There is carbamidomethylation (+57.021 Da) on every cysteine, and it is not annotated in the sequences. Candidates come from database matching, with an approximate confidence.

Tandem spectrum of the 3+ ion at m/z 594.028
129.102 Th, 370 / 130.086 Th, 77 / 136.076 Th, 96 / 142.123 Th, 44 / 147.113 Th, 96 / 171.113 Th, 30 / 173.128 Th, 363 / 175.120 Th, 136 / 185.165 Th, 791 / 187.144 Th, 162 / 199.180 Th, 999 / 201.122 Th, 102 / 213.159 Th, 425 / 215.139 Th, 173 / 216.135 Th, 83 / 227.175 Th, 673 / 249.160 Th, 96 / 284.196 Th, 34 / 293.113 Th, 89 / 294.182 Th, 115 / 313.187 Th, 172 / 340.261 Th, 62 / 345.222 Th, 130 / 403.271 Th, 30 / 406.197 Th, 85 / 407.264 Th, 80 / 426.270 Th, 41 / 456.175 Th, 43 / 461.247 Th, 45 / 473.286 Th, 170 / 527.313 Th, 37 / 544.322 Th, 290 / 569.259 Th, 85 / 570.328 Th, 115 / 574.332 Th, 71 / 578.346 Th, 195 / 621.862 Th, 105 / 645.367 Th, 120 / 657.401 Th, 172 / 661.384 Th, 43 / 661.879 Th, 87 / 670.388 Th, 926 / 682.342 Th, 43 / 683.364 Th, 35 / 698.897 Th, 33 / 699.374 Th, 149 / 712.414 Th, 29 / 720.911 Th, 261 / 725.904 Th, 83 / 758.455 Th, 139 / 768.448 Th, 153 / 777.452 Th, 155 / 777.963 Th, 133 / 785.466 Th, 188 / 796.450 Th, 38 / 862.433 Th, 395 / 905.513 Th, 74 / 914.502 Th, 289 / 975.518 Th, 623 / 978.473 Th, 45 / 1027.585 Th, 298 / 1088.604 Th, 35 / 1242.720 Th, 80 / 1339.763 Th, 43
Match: LLLTPSKLEQLAQGLR [99%]
Modifications: none
Formula: C80H142N22O23
Calculated monoisotopic mass: 1779.0618 Da
Observed mass: 1779.062 Da
Order not fixed by the main ion series: G14-L15
Peak assignments: 199.180: a2, 670.388: y12²⁺, 227.175: b2, 1027.585: y9, 544.322: y5, 914.502: y8, 720.911: y13²⁺, 578.346: y10²⁺, 785.466: y7, 215.139: internal-LT, 313.187: internal-PSK, 657.401: y6, 473.286: y4, 187.144: internal-LT-CO, 777.452: y14²⁺, 768.448: y7-NH3, 175.120: y1, 345.222: y3, 621.862: y11²⁺, 661.879: y12-NH3²⁺, 216.135: internal-SK, 1242.720: y11, 340.261: b3, 661.384: y12-H2O²⁺, 1339.763: y12, 426.270: internal-PSKL, 171.113: internal-GL

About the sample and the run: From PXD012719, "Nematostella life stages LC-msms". The origin of the sample is Nematostella vectensis. Digestion was done with trypsin. Recorded with HCD fragmentation (instrument: Q Exactive).